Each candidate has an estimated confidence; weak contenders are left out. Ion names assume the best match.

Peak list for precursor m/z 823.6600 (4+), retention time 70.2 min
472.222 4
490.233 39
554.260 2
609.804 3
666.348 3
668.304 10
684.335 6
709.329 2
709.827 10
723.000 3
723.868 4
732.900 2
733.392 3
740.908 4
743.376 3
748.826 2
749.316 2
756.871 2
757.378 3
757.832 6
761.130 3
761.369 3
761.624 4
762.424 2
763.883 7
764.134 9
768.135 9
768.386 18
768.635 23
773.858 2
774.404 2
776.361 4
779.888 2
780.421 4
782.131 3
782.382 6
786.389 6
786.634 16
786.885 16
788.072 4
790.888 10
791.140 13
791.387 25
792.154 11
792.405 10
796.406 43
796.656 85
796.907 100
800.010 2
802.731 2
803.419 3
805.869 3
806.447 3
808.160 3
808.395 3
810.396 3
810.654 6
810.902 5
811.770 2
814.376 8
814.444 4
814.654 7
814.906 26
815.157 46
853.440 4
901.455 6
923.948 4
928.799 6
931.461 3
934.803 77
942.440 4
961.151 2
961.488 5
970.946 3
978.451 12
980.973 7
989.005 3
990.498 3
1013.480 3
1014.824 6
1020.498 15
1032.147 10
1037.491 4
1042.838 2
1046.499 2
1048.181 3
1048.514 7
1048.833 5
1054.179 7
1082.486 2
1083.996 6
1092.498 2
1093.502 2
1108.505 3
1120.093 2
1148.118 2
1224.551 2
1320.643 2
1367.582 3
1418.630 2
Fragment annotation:
934.803 → b27+++
490.233 → y4
1020.498 → b29+++
1054.179 → b30+++
980.973 → y19++
923.948 → b18++
472.222 → y4-H2O
609.804 → b11++
990.498 → b9
666.348 → b12++
743.376 → b21+++
Candidate sequences: {"TKATC(+57.02)DTIVEVLNGGDATKPRTLDSGTPC(+57.02)TL": 0.90}
Calculated mass: 3290.6123 Da; Error: -0.4 ppm; Precursor neutral mass: 3290.611 Da; Order not fixed by the main ion series: T1-V9, E10-V11, N13-T18, K19-R21, T22-T27, P28-C29

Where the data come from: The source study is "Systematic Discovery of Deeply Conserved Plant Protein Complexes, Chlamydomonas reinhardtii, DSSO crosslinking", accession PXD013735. organism=Chlamydomonas reinhardtii. The digestion used chymotrypsin. The peptide ions were fragmented by CID; the mass spectrometer was Orbitrap Fusion Lumos.